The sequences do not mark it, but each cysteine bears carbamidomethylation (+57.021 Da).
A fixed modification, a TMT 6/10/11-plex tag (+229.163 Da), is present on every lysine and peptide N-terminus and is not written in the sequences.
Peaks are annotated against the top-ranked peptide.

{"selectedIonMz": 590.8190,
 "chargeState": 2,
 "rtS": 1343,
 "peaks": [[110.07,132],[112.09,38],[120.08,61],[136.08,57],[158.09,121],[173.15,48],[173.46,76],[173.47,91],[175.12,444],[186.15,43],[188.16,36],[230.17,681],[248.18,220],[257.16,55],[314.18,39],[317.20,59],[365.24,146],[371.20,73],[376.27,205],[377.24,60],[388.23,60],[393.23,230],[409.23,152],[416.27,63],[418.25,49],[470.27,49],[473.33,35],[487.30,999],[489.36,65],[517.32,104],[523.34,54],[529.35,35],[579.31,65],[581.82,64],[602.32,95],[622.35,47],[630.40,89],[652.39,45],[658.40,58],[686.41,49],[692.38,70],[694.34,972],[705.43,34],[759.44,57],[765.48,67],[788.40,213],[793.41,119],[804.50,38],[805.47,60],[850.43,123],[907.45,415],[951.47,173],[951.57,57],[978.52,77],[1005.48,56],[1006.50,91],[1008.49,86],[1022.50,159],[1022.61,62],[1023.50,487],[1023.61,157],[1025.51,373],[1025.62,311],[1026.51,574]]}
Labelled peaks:
175.12: y1 +R
388.23: y4 +GGV
487.30: y5 +V
602.32: y6 +D
788.40: y7 +W
393.23: b1 +Y
579.31: b2 +W
694.34: b3 +D
793.41: b4 +V
850.43: b5 +G
907.45: b6 +G
158.09: y1-NH3
257.16: y2-NH3
314.18: y3-NH3
371.20: y4-NH3
470.27: y5-NH3
365.24: a1
581.82: parent-H2O 2+
112.09: R-NH3 immonium
136.08: Y immonium
230.17: intact tag
Best match: YWDVGGVR (99%)
PTMs: only the fixed ones
Theoretical neutral mass: 1179.6239 Da
Mass error: -0.4 ppm
Matched intensity: 51%
Bonds covered: 7 of 7
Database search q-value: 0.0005
From protein: Xaa-Pro aminopeptidase (CTHT_0024740, G0S5L9)
Stretches of unproven order: none

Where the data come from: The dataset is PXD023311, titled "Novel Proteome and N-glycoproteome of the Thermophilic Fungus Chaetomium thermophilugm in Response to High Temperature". Species sampled: Thermochaetoides thermophila. Recorded for this sample: strain: CGMCC 3.17990; material: mycelium; medium: CCM medium; time: 3 days growth; temperature: 30, 50 and 55 °C mixed in one TMT set; fraction: 11. Cleaved with trypsin. Fragmentation: HCD; instrument: Q Exactive Plus.